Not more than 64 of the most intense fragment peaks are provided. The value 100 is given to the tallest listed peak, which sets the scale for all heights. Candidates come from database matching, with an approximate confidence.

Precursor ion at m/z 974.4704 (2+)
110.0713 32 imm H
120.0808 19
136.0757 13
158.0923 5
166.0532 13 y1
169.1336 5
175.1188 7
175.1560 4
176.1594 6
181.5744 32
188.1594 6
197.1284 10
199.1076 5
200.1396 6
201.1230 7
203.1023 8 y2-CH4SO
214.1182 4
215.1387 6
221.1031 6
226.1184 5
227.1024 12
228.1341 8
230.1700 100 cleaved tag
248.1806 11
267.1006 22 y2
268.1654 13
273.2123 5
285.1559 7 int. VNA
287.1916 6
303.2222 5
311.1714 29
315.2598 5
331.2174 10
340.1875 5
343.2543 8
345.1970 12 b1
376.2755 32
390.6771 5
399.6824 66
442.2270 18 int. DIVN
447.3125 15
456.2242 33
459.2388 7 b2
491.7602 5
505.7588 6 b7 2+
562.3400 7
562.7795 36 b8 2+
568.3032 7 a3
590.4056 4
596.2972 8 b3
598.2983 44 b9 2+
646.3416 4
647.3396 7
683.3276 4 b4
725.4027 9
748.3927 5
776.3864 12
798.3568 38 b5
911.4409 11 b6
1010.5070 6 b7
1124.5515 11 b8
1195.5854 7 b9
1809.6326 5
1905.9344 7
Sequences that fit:
- [+229.1629]-DNHSDIVNAIMELTM[+15.9949] (confident, 98%)
Modifications: a TMT 6/10/11-plex tag on the N-terminus and oxidation on M15 | Explained intensity: 45% | Protein match: NAC-alpha domain-containing protein 1 (Nacad, Q5SWP3) | Species: Mus musculus | Residues whose order the peaks leave open: I10-L13

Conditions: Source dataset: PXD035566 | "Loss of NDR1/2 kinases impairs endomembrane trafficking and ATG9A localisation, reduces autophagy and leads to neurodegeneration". Biological source: Mus musculus. Hippocampus lysis, trypsin digestion, TMT 10-plex labelling, pooling, C18 cleanup, sequential TiO2/Fe-NTA phosphoenrichment (flow-through for total proteome), high-pH reversed-phase fractionation; DDA on Orbitrap Eclipse with HCD MS2 or SPS MS3. The digest was prepared with trypsin. The instrument was Orbitrap Eclipse, and the fragmentation method was HCD.